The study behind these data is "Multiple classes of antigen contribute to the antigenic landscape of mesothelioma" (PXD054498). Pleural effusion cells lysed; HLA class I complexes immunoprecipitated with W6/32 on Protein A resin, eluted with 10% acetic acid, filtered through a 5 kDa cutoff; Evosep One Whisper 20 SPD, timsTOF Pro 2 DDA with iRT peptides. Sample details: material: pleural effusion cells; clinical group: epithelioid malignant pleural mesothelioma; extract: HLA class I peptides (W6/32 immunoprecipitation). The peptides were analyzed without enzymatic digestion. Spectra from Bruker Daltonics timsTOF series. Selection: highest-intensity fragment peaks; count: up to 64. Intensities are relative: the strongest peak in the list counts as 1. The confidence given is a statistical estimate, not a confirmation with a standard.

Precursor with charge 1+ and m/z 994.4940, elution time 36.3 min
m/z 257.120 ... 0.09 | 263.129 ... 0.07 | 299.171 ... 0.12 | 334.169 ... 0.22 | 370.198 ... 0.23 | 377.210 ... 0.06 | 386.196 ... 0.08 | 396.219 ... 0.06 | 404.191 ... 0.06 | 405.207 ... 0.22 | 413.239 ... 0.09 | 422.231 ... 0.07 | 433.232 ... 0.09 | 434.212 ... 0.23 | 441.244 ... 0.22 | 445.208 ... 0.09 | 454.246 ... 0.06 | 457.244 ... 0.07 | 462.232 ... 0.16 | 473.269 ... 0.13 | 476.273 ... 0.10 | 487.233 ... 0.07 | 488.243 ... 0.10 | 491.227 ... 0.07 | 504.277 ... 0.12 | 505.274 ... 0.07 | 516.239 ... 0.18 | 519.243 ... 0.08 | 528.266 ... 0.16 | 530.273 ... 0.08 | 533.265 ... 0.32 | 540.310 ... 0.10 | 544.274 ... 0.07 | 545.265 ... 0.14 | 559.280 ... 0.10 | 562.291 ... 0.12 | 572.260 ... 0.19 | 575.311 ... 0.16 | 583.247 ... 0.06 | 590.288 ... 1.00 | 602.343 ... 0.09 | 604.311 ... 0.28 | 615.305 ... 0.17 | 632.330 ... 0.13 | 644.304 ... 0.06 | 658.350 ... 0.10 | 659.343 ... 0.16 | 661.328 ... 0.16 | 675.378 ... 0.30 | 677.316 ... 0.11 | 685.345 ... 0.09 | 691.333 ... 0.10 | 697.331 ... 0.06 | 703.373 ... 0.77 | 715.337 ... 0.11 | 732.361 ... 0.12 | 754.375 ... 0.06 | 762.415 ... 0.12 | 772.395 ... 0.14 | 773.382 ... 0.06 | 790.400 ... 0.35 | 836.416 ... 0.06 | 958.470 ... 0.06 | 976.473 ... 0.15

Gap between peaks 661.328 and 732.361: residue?
Gap of 71.033 observed, consistent with residue mass 71.037 for alanine (A).

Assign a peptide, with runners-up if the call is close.
YVAAQGISW, secure, 99%

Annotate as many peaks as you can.
257.120 (internal AQG); 263.129 (b2); 299.171 (internal QGI); 334.169 (b3); 377.210 (a4); 386.196 (internal QGIS); 405.207 (b4); 462.232 (y4); 505.274 (a5); 516.239 (b5-NH3); 533.265 (b5); 562.291 (a6); 590.288 (b6); 644.304 (y6-NH3); 661.328 (y6); 675.378 (a7); 685.345 (b7-H2O); 703.373 (b7); 715.337 (y7-NH3); 732.361 (y7); 762.415 (a8); 772.395 (b8-H2O); 773.382 (b8-NH3); 790.400 (b8); 976.473 (precursor-H2O)